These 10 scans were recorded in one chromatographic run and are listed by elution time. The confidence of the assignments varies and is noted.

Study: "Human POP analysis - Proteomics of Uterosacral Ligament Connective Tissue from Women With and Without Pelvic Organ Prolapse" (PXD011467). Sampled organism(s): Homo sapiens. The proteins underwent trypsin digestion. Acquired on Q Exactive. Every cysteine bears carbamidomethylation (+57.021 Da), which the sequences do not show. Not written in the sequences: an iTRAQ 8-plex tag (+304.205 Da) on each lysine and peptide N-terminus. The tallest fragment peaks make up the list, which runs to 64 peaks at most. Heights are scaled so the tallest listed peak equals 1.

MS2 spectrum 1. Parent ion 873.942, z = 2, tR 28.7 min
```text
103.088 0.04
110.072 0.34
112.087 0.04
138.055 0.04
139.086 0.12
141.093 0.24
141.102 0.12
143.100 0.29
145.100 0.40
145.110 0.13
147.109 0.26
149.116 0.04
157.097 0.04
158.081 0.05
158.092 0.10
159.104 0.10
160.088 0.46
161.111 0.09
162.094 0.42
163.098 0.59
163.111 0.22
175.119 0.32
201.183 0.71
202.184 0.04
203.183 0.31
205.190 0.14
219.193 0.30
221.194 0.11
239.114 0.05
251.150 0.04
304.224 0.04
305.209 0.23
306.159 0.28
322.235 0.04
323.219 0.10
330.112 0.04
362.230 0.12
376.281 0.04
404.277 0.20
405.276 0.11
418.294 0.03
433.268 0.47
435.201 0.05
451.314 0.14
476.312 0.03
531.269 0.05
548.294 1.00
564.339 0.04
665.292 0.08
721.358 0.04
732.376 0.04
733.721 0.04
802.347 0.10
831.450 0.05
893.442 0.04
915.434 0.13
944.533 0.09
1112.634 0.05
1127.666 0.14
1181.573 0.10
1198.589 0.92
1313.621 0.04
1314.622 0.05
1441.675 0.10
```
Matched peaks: 110.07: immonium H, 112.09: immonium R-NH3, 158.09: y1-NH3, 175.12: y1, 306.16: y2, 405.28: a1, 433.27: b1, 435.20: y3, 531.27: b2-NH3, 548.29: b2, 665.29: y5, 732.38: b4, 802.35: y6, 831.45: b5, 915.43: y7, 944.53: b6, 1181.57: y10-NH3, 1198.59: y10, 1313.62: y11, 1314.62: y11 isotope
Candidates, best first:
  QDPSVLHTEEMR picked at isotope +1	almost certain
Molecular formula: C66[13C]7H120N21[15N]O25S | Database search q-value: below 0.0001 | Neutral mass: 1745.869 Da (M+1 peak) | Order not fixed by the main ion series: P3-S4, T8-E9

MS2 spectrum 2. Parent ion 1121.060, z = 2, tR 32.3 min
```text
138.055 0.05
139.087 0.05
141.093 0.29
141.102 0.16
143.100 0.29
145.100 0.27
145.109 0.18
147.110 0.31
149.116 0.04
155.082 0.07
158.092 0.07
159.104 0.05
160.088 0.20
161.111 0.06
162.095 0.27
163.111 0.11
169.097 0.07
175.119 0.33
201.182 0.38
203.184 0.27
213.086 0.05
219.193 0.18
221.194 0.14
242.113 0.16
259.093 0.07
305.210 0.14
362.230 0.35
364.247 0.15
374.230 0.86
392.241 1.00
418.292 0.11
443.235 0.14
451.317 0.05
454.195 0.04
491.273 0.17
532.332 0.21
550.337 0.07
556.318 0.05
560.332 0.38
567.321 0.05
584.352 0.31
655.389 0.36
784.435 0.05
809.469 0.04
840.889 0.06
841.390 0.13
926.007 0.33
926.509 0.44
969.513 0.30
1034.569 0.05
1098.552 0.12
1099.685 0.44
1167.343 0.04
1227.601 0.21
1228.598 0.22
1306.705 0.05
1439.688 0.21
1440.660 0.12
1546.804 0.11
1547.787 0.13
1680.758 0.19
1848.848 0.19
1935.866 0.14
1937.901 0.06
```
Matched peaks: 158.09: y1-NH3, 175.12: y1, 242.11: int PGS, 305.21: whole tag, 364.25: a1, 392.24: b1, 454.20: int PGSPD, 532.33: a3, 560.33: b3, 567.32: y6-NH3, 584.35: y6, 655.39: y7, 784.44: y8, 840.89: y18++, 841.39: y18++ isotope, 969.51: y11, 1098.55: y12, 1227.60: y13, 1228.60: y13 isotope, 1439.69: y15, 1680.76: y18, 1848.85: y20
Candidates, best first:
  SPAPGSPDEEGGAEAPAAGIR picked at isotope +1	almost certain
Molecular formula: C87[13C]7H150N27[15N]O35 | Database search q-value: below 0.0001 | Neutral mass: 2240.105 Da (M+1 peak) | Order not fixed by the main ion series: P2-A3, P4-S6, P7-D8, G11-A13, P16-I20

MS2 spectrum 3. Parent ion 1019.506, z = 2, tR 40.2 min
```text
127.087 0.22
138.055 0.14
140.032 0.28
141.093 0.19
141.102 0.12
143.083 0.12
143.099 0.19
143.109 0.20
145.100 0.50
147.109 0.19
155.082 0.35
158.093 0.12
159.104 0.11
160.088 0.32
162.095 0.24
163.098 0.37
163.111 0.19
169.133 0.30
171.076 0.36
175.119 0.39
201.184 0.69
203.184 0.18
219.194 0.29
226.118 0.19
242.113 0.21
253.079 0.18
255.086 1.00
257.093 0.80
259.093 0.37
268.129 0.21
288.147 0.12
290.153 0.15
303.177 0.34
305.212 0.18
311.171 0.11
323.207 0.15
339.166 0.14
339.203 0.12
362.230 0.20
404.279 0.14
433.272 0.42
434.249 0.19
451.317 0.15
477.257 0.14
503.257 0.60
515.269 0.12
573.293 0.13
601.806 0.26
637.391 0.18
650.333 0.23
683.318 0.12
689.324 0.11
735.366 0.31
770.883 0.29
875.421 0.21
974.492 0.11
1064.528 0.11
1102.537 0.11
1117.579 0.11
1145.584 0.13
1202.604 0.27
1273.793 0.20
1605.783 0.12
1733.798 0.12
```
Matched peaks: 158.09: y1-NH3, 175.12: y1, 303.18: y2, 305.21: whole tag, 433.27: b1, 503.26: y4, 650.33: y12-NH3++, 689.32: y6, 875.42: y8, 974.49: y9, 1064.53: b6, 1102.54: y10, 1145.58: b7-H2O
Candidates, best first:
  QCQ(deam)TLQVSVADAEQR	about even
  QCQTLQ(deam)VSVADAEQR	less likely
  Q(deam)CQTLQVSVADAEQR	less likely
Neutral mass: 2036.997 Da

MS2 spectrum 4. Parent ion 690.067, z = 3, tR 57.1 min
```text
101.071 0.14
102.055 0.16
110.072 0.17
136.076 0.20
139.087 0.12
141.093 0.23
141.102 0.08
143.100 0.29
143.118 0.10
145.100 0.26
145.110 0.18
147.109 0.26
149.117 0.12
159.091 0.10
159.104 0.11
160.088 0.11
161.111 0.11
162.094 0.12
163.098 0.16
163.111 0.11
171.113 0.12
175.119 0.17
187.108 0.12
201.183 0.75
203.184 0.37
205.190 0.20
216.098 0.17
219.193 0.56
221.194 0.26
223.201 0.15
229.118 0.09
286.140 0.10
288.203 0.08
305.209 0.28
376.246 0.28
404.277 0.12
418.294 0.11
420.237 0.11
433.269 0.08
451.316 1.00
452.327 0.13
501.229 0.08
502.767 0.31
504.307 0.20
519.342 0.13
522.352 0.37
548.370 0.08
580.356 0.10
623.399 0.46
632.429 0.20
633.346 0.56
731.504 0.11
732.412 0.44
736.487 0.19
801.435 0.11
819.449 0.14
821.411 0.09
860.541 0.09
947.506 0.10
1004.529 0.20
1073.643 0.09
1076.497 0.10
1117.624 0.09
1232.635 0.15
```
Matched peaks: 101.07: immonium Q, 102.06: immonium E, 305.21: whole tag, 451.32: y1, 519.34: b2, 580.36: y2, 632.43: b3, 731.50: b4, 819.45: y4-H2O, 860.54: b5, 1117.62: b8
Candidates, best first:
  TLLVEAEGIEQEK picked at isotope +1	more likely than not
Neutral mass: 2067.179 Da (M+1 peak)

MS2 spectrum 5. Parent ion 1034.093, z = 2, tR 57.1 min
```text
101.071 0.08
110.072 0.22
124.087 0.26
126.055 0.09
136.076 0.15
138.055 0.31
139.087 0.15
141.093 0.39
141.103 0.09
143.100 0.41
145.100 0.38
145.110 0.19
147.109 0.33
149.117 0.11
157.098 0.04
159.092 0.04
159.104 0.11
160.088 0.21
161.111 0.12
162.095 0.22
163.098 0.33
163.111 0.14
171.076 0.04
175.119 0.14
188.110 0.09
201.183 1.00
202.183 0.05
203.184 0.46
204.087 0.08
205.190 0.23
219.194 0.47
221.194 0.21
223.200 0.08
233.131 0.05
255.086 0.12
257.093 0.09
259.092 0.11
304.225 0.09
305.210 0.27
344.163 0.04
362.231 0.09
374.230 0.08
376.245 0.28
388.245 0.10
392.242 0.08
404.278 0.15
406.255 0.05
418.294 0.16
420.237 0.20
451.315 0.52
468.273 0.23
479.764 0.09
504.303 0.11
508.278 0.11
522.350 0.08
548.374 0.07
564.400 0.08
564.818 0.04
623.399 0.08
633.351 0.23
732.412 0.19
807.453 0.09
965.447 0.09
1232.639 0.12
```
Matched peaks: 101.07: immonium Q, 305.21: whole tag, 376.25: b1, 451.32: y1, 504.30: b2, 522.35: y2, 623.40: y3, 633.35: b3, 732.41: b4, 1232.64: b9
Candidates, best first:
  AQQ(deam)VSQGLDVLTAK	more likely than not
Neutral mass: 2066.171 Da

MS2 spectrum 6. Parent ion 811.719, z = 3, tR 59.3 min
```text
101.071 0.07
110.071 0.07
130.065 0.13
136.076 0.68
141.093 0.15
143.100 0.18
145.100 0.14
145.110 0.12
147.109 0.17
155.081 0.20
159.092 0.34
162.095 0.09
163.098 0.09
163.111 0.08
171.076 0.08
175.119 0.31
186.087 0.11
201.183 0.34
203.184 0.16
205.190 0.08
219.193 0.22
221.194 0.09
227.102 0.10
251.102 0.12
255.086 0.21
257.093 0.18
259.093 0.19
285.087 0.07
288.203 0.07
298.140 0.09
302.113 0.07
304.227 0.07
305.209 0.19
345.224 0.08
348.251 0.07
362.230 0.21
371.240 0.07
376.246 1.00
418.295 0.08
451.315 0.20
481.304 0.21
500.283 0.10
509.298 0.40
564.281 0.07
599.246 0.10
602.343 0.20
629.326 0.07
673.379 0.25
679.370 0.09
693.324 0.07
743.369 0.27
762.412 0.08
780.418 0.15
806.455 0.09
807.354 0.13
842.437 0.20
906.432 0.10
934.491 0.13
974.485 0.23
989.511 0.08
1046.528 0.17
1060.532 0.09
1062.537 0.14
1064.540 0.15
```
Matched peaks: 101.07: immonium Q, 136.08: immonium Y, 159.09: immonium W, 175.12: y1, 288.20: y2, 298.14: int PEA, 305.21: whole tag, 348.25: a1, 371.24: y3-CH4SO, 376.25: b1, 500.28: y4-CH4SO, 564.28: y4, 599.25: int PEAWD, 602.34: b3, 629.33: y5-CH4SO, 673.38: b4, 693.32: y5, 743.37: y6-CH4SO, 807.35: y6, 842.44: y7-CH4SO, 906.43: y7, 974.49: b6, 1046.53: y9-CH4SO
Candidates, best first:
  APEAWDYGQGFVNEEM(ox)IR picked at isotope +1	almost certain
Molecular formula: C101[13C]7H158N27[15N]O34S | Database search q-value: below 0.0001 | Neutral mass: 2432.135 Da (M+1 peak) | Order not fixed by the main ion series: P2-E3, W5-D6, Y7-F11, E15-M16

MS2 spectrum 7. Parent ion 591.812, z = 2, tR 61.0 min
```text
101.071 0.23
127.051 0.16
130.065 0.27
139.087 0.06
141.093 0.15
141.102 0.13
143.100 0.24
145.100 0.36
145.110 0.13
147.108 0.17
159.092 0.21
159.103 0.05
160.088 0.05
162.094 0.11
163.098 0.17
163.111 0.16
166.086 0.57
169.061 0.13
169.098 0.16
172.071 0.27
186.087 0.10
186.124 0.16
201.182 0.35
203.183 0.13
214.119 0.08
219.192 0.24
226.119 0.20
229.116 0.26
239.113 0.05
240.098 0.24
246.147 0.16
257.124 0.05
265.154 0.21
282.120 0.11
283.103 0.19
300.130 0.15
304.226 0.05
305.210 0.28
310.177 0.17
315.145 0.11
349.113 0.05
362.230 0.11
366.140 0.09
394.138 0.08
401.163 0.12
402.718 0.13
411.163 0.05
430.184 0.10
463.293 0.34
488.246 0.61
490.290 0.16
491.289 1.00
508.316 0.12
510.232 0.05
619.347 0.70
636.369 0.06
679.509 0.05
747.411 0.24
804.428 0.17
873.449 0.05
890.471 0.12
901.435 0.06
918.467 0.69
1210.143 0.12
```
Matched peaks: 101.07: immonium Q, 159.09: immonium W, 166.09: y1, 265.15: y2, 300.13: int QGN, 305.21: whole tag, 463.29: a1, 491.29: b1, 619.35: b2, 747.41: b3, 804.43: b4, 890.47: a5, 901.44: b5-NH3, 918.47: b5
Candidates, best first:
  WQQGNVF	almost certain
Molecular formula: C48[13C]7H79N14[15N]O14 | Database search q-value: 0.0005 | Neutral mass: 1181.609 Da | Order not fixed by the main ion series: none

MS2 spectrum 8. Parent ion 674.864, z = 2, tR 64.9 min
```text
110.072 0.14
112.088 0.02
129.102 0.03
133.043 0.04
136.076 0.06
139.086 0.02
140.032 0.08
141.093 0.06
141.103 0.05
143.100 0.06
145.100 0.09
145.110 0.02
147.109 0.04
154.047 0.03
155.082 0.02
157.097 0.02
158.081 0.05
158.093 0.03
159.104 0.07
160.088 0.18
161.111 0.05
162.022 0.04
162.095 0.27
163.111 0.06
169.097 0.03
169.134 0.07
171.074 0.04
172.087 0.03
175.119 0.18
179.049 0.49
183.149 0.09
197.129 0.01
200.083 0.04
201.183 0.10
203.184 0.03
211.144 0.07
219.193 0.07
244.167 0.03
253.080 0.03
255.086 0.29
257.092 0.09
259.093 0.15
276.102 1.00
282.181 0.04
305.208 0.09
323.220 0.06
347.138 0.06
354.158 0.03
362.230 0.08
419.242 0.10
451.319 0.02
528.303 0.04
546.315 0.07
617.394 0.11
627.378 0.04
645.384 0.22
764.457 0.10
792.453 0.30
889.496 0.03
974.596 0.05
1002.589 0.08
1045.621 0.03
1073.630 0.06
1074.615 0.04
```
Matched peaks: 133.04: immonium C(cam), 141.10: int AP-CO, 169.10: int AP, 179.05: y1, 183.15: int PL-CO, 211.14: int PL, 276.10: y2, 282.18: int PLA, 347.14: y3, 362.23: b1, 528.30: b3-H2O, 546.32: b3, 617.39: a4, 627.38: b4-H2O, 645.38: b4, 764.46: a5, 792.45: b5, 889.50: b6, 974.60: a7, 1002.59: b7, 1073.63: b8
Candidates, best first:
  GPSVFPLAPC	almost certain
Molecular formula: C55[13C]7H97N14[15N]O16S | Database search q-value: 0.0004 | Neutral mass: 1347.713 Da | Order not fixed by the main ion series: P2-S3

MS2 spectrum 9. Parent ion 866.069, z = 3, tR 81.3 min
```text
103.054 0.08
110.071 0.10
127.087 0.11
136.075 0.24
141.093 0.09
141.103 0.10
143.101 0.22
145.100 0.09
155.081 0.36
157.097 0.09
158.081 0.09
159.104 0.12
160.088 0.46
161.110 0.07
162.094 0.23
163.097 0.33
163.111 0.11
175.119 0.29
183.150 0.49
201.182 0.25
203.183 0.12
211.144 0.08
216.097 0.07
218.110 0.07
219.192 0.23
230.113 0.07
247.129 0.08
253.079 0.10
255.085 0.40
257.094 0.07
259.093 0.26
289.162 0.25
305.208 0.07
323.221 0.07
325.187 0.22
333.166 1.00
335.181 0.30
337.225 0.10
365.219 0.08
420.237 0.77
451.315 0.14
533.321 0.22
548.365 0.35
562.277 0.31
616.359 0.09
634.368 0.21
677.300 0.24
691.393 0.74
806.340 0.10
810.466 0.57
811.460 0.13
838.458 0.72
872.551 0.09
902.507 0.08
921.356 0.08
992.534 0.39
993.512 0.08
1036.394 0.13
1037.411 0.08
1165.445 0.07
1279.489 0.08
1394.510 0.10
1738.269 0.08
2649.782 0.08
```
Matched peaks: 175.12: y1, 289.16: y2, 325.19: int PLN, 365.22: int PGPL, 420.24: b1, 533.32: b2, 562.28: y4, 616.36: b3-H2O, 634.37: b3, 677.30: y5, 691.39: b4, 806.34: y6, 810.47: a5, 838.46: b5, 921.36: y7, 992.53: b7, 1036.39: y8, 1279.49: y10
Candidates, best first:
  DLTGFPGPLNDQDN(deam)EDCINR picked at isotope +1	highly likely
Molecular formula: C101[13C]7H167N30[15N]O41S | Neutral mass: 2595.185 Da (M+1 peak) | Order not fixed by the main ion series: P6-G7, P8-N10, D11-Q12, C17-I18

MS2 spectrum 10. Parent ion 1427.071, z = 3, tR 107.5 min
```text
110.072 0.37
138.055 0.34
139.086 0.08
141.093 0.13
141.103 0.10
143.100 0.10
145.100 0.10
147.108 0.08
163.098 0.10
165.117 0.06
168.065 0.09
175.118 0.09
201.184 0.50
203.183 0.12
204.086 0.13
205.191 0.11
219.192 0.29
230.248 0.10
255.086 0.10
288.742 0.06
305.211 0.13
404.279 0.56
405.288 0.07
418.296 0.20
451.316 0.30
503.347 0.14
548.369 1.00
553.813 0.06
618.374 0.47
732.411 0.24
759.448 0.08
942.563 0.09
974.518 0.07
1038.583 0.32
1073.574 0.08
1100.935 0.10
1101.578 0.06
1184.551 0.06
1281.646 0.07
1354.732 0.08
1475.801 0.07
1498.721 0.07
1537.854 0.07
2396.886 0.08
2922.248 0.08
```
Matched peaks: 110.07: immonium H, 305.21: whole tag, 404.28: b1, 451.32: y1, 503.35: b2, 548.37: y2, 618.37: b3, 732.41: b4
Candidates, best first:
  VVDNPIYLSDMGAALTGAESHELQDVLEETNIPK picked at isotope +2	about even
  VVDNPIYLSDMGAALTGAESHELQDVLEETN(deam)IPK picked at isotope +1	less likely
Neutral mass: 4278.191 Da (M+2 peak)